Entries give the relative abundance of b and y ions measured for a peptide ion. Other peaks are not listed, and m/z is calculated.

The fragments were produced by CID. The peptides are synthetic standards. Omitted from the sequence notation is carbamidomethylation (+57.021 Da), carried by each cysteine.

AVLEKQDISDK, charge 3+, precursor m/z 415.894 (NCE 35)
962.479   1 (y8)
897.504   1 (b8)
833.436   1 (y7)
784.420   4 (b7)
705.341   2 (y6)
669.393   1 (b6)
587.819   10 (y10(2+))
577.283   7 (y5)
550.285   5 (b10(2+))
541.334   4 (b5)
538.285   999 (y9(2+))
492.772   2 (b9(2+))
481.743   80 (y8(2+))
462.256   8 (y4)
449.256   14 (b8(2+))
417.222   1 (y7(2+))
413.239   1 (b4)
392.714   18 (b7(2+))
353.174   3 (y6(2+))
349.172   22 (y3)
335.200   3 (b6(2+))
289.145   1 (y5(2+))
284.197   10 (b3)
271.171   1 (b5(2+))
262.140   1 (y2)
231.632   1 (y4(2+))
175.090   1 (y3(2+))
171.113   85 (b2)
147.113   4 (y1)

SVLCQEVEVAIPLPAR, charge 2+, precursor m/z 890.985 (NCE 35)
1606.851   6 (b15)
1594.862   2 (y14)
1535.814   1 (b14)
1481.778   6 (y13)
1438.761   49 (b13)
1325.677   19 (b12)
1321.747   21 (y12)
1228.624   436 (b11)
1193.689   30 (y11)
1115.540   243 (b10)
1064.646   46 (y10)
1044.503   86 (b9)
965.578   93 (y9)
945.435   27 (b8)
847.469   5 (y15(2+))
836.535   76 (y8)
816.392   34 (b7)
741.393   23 (y13(2+))
737.467   197 (y7)
717.324   15 (b6)
666.430   402 (y6)
661.377   3 (y12(2+))
597.348   2 (y11(2+))
588.281   6 (b5)
553.346   999 (y5)
483.293   1 (y9(2+))
460.222   4 (b4)
456.293   12 (y4)
343.209   59 (y3)
300.192   2 (b3)

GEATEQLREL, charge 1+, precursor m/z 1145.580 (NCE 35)
1088.558   11 (y9)
1014.485   191 (b9)
959.516   999 (y8)
888.479   31 (y7)
885.442   247 (b8)
787.431   29 (y6)
729.341   32 (b7)
658.388   215 (y5)
616.257   11 (b6)
530.330   26 (y4)
488.199   6 (b5)
417.246   19 (y3)
359.156   9 (b4)

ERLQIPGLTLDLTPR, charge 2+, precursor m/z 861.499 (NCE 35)
1592.948   2 (y14)
1547.879   14 (b14)
1450.826   70 (b13)
1436.847   73 (y13)
1349.779   30 (b12)
1323.763   20 (y12)
1236.695   999 (b11)
1195.704   58 (y11)
1121.668   28 (b10)
1082.620   428 (y10)
1008.584   25 (b9)
985.568   28 (y9)
928.546   14 (y8)
907.536   30 (b8)
815.462   56 (y7)
796.978   671 (y14(2+))
794.452   35 (b7)
774.443   40 (b14(2+))
737.430   9 (b6)
725.917   70 (b13(2+))
714.414   29 (y6)
662.385   14 (y12(2+))
640.378   114 (b5)
618.851   27 (b11(2+))
601.330   32 (y5)
598.356   30 (y11(2+))
561.338   4 (b10(2+))
541.814   9 (y10(2+))
527.294   45 (b4)
504.795   4 (b9(2+))
493.287   22 (y9(2+))
486.303   614 (y4)
454.272   9 (b8(2+))
408.235   8 (y7(2+))
399.235   12 (b3)
373.219   14 (y3)
286.151   15 (b2)
272.172   39 (y2)

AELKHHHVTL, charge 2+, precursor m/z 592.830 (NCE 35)
1053.559   16 (b9)
984.574   79 (y8)
952.511   34 (b8)
871.490   92 (y7)
853.443   115 (b7)
743.395   180 (y6)
716.384   218 (b6)
606.336   317 (y5)
492.791   441 (y8(2+))
476.759   999 (b8(2+))
469.277   248 (y4)
436.248   83 (y7(2+))
427.225   269 (b7(2+))
332.218   34 (y3)
314.171   64 (b3)
290.166   92 (b5(2+))
233.150   85 (y2)
201.087   53 (b2)

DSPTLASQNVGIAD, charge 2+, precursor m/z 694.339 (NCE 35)
1254.632   2 (b13)
1185.611   14 (y12)
1183.595   273 (b12)
1088.558   1 (y11)
1070.511   58 (b11)
1013.490   170 (b10)
987.511   69 (y10)
914.421   37 (b9)
874.427   240 (y9)
803.389   999 (y8)
800.378   84 (b8)
716.357   94 (y7)
672.320   88 (b7)
588.299   99 (y6)
585.288   687 (b6)
514.251   95 (b5)
474.256   29 (y5)
401.167   32 (b4)
375.187   59 (y4)
318.166   16 (y3)
300.119   2 (b3)
205.082   44 (y2)
203.066   1 (b2)

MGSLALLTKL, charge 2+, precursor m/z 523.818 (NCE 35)
915.587   584 (y9)
915.533   584 (b9)
858.566   90 (y8)
787.438   454 (b8)
771.534   77 (y7)
686.391   325 (b7)
658.450   231 (y6)
587.413   204 (y5)
573.307   834 (b6)
474.329   291 (y4)
460.222   248 (b5)
458.297   999 (y9(2+))
458.270   999 (b9(2+))
429.787   41 (y8(2+))
389.185   90 (b4)
386.271   30 (y7(2+))
361.245   272 (y3)
294.210   18 (y5(2+))
276.101   54 (b3)
260.197   201 (y2)
189.069   36 (b2)

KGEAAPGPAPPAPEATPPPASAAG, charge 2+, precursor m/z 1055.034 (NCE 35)
1923.945   1 (y22)
1804.923   1 (b20)
1794.902   3 (y21)
1733.886   1 (b19)
1723.865   19 (y20)
1652.828   223 (y19)
1636.833   14 (b18)
1555.775   6 (y18)
1539.780   37 (b17)
1498.754   24 (y17)
1442.727   999 (b16)
1401.701   6 (y16)
1341.680   75 (b15)
1330.664   468 (y15)
1270.643   44 (b14)
1233.611   21 (y14)
1141.600   8 (b13)
1136.558   11 (y13)
1065.521   80 (y12)
1044.547   165 (b12)
1017.518   240 (b23(2+))
982.000   140 (b22(2+))
973.510   86 (b11)
968.468   21 (y11)
946.481   81 (b21(2+))
902.965   45 (b20(2+))
876.457   28 (b10)
867.446   6 (b19(2+))
839.426   11 (y10)
818.920   25 (b18(2+))
779.405   474 (b9)
770.394   7 (b17(2+))
768.389   60 (y9)
708.367   5 (b8)
671.344   3 (b15(2+))
667.341   828 (y8)
611.315   16 (b7)
571.304   12 (b13(2+))
570.288   125 (y7)
554.293   10 (b6)
473.235   25 (y6)
457.241   102 (b5)
386.203   11 (b4)
376.183   1 (y5)
315.166   2 (b3)
305.146   1 (y4)

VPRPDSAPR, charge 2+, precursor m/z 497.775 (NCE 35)
895.474   1 (y8)
820.431   42 (b8)
798.422   3 (y7)
723.378   170 (b7)
652.341   19 (b6)
642.321   259 (y6)
565.309   942 (b5)
545.268   12 (y5)
450.282   8 (b4)
448.241   66 (y8(2+))
430.241   999 (y4)
410.719   4 (b8(2+))
399.714   88 (y7(2+))
362.193   2 (b7(2+))
353.230   73 (b3)
343.209   16 (y3)
321.664   6 (y6(2+))
283.158   1 (b5(2+))
273.138   4 (y5(2+))
272.172   38 (y2)
197.128   6 (b2)
175.119   32 (y1)

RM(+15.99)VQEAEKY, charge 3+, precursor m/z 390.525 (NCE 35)
860.393   13 (b7)
767.357   10 (y6)
731.350   6 (b6)
660.313   54 (b5)
639.298   274 (y5)
531.271   73 (b4)
510.256   353 (y4)
507.234   32 (y8(2+))
494.748   483 (b8(2+))
439.219   256 (y3)
433.716   34 (y7(2+))
430.700   61 (b7(2+))
403.212   249 (b3)
384.182   999 (y6(2+))
366.179   177 (b6(2+))
330.660   269 (b5(2+))
320.153   52 (y5(2+))
310.176   92 (y2)
304.144   92 (b2)
266.139   382 (b4(2+))
255.632   112 (y4(2+))
220.113   12 (y3(2+))
202.110   14 (b3(2+))
182.081   185 (y1)

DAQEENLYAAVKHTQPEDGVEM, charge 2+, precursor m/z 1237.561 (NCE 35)
1924.904   20 (b17)
1901.906   39 (y17)
1795.861   4 (b16)
1787.863   35 (y16)
1698.808   621 (b15)
1674.779   205 (y15)
1570.750   104 (b14)
1511.716   243 (y14)
1469.702   7 (b13)
1440.679   261 (y13)
1369.642   163 (y12)
1270.573   269 (y11)
1180.047   266 (y21(2+))
1163.035   295 (b21(2+))
1144.529   55 (y20(2+))
1142.478   188 (y10)
1105.480   126 (b10)
1098.514   253 (b20(2+))
1080.499   60 (y19(2+))
1048.980   22 (b19(2+))
1034.443   81 (b9)
1020.469   999 (b18(2+))
1015.978   39 (y18(2+))
1005.419   52 (y9)
963.405   244 (b8)
962.955   244 (b17(2+))
951.457   56 (y17(2+))
904.372   52 (y8)
898.434   15 (b16(2+))
894.435   9 (y16(2+))
849.908   77 (b15(2+))
800.342   142 (b7)
776.313   568 (y7)
756.362   12 (y14(2+))
735.355   7 (b13(2+))
687.258   31 (b6)
685.324   33 (y12(2+))
679.260   10 (y6)
573.215   29 (b5)
550.218   9 (y5)
444.173   16 (b4)
435.191   4 (y4)

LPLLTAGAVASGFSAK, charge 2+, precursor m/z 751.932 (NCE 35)
1389.774   9 (y15)
1356.752   19 (b15)
1292.721   138 (y14)
1285.715   18 (b14)
1198.683   53 (b13)
1179.637   270 (y13)
1066.553   939 (y12)
1051.615   24 (b12)
994.593   40 (b11)
965.505   677 (y11)
907.561   129 (b10)
894.468   999 (y10)
837.446   295 (y9)
836.524   165 (b9)
766.409   350 (y8)
737.456   122 (b8)
695.390   299 (y15(2+))
667.341   442 (y7)
666.419   85 (b7)
646.864   20 (y14(2+))
609.397   222 (b6)
596.304   284 (y6)
538.360   110 (b5)
533.780   9 (y12(2+))
509.272   135 (y5)
483.256   4 (y11(2+))
452.250   40 (y4)
447.738   3 (y10(2+))
437.312   122 (b4)
419.227   4 (y9(2+))
324.228   248 (b3)
305.182   55 (y3)
218.150   5 (y2)
211.144   13 (b2)